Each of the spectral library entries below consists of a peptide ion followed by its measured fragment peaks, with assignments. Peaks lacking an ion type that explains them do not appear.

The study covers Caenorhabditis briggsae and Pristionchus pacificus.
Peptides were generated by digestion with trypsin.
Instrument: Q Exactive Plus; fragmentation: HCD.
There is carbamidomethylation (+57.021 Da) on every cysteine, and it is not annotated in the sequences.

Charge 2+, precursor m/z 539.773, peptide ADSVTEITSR
```
- 86.097(100) (immonium L/I)
- 175.119(9) (y1)
- 187.071(9) (b2)
- 256.093(11) (b3-H2O)
- 262.151(32) (y2)
- 274.103(8) (b3)
- 476.284(8) (y4)
- 605.323(8) (y5)
- 706.372(35) (y6)
```
Est. probability: 99%